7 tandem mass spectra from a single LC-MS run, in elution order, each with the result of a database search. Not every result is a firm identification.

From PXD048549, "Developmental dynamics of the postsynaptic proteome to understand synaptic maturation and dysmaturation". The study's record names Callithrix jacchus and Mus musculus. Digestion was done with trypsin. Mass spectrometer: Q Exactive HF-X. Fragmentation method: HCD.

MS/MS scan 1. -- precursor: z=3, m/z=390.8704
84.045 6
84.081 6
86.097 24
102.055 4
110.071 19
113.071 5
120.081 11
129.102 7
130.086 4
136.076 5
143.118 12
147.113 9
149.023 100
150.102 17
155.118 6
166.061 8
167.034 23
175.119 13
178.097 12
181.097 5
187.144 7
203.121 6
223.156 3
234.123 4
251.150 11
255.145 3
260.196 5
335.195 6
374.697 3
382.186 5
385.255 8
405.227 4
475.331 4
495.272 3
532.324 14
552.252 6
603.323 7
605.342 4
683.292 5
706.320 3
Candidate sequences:
1. TLLHAAEVC(+58.01)R (60%)
Ions assigned: {"86.097": "imm L/I", "110.071": "imm H", "175.119": "y1", "187.144": "a2", "84.045": "imm E-H2O", "102.055": "imm E", "706.320": "y6"}

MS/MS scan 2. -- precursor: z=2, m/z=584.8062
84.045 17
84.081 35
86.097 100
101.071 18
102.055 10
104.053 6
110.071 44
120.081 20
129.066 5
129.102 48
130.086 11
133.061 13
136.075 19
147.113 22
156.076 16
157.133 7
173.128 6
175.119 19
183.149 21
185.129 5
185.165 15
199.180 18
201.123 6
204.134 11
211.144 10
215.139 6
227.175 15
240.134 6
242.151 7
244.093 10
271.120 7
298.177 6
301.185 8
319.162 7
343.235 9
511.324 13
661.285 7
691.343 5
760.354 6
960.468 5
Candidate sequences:
1. DQGPM(+15.99)IPAPVK (90%)
Ions assigned: {"86.097": "imm L/I", "129.102": "y1-H2O", "84.081": "imm K-NH3", "147.113": "y1", "101.071": "imm Q", "84.045": "imm Q-NH3", "511.324": "y5", "130.086": "y1-NH3", "244.093": "b2", "343.235": "y3", "104.053": "imm M", "691.343": "b7-CH4SO"}

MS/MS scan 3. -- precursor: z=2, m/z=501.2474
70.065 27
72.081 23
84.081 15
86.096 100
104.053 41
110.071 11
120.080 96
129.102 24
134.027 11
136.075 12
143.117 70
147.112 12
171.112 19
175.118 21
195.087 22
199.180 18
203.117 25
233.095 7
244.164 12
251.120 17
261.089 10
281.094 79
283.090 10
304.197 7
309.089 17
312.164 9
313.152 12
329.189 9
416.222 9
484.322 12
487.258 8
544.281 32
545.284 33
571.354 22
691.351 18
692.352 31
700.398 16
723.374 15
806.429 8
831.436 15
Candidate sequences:
1. FMSNTVFR (90%)
Ions assigned: {"120.080": "imm F", "104.053": "imm M", "72.081": "imm V", "175.118": "y1", "251.120": "a2", "723.374": "y6"}

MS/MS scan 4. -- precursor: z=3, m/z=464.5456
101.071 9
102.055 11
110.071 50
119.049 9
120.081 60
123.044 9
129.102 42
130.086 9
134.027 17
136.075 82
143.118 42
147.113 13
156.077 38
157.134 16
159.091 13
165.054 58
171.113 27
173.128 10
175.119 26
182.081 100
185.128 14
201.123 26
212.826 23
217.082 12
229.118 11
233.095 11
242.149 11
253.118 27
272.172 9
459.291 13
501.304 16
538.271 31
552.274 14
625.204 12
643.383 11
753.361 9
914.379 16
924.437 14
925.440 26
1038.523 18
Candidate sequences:
1. GAHFIQLC(+58.01)C(+58.01)QR (60%)
Ions assigned: {"120.081": "imm F", "110.071": "imm H", "175.119": "y1", "625.204": "y4", "101.071": "a2"}
Looks chimeric with: KTTGLVGLAVC(+58.01)NTPHER, charge 4, m/z 464.24; its peaks: b5 501.304, y4 538.271, y6 753.361, y7 914.379

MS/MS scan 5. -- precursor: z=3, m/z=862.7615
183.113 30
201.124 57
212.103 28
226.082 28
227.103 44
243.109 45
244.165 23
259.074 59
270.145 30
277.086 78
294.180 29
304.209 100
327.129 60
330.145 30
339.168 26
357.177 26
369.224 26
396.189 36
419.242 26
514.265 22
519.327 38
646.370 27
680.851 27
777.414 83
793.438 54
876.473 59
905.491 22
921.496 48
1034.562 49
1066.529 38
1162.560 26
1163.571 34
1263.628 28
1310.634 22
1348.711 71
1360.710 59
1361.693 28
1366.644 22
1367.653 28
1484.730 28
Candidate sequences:
1. ISSLDQLVEGESYVC(+58.01)GSIEPFKK (60%)
Ions assigned: {"201.124": "b2", "1066.529": "y9", "519.327": "y4", "183.113": "b2-H2O", "270.145": "b3-H2O", "905.491": "y8", "1310.634": "y11-H2O"}

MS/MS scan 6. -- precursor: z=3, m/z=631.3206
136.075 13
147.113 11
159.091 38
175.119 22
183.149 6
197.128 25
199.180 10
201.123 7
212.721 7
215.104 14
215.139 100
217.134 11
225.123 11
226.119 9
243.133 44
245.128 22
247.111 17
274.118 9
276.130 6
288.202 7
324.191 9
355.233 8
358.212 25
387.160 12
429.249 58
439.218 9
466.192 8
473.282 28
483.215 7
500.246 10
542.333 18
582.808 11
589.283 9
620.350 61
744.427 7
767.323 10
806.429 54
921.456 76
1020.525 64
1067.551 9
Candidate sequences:
1. ELVTGVLWNLSSC(+58.01)DAVK (60%)
Ions assigned: {"215.139": "a2", "243.133": "b2", "159.091": "imm W", "147.113": "y1", "225.123": "b2-H2O", "767.323": "y7", "324.191": "b3-H2O"}
Looks chimeric with: EIVDWFNALR, charge 2, m/z 631.83; its peaks: y1 175.119, y2 288.202, y4 473.282, y5 620.350, y6 806.429, y7 921.456, y8 1020.525

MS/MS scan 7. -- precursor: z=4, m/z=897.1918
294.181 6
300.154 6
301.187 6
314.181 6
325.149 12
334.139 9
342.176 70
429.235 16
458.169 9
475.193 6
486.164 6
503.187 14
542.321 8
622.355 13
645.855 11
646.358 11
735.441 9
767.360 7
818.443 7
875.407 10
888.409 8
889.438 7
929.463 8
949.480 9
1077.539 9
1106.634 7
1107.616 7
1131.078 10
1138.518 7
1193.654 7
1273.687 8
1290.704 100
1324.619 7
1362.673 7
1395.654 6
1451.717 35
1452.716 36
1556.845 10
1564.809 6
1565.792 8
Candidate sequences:
1. LSVEIPC(+58.01)PPAVSEADLATDEKADVQMEFIQGPK (90%)
Ions assigned: {"1452.716": "b14 M+1", "1451.717": "b14", "429.235": "b4", "949.480": "y8", "1077.539": "y9", "542.321": "b5", "929.463": "y26^3", "1362.673": "y12", "818.443": "y7", "301.187": "y3"}
Looks chimeric with: NNLC(+58.01)PSGSNIITNLFK, charge 2, m/z 896.95; its peaks: y2 294.181, b3 342.176, y5 622.355, y6 735.441, y11 1193.654, y12 1290.704, y14 1564.809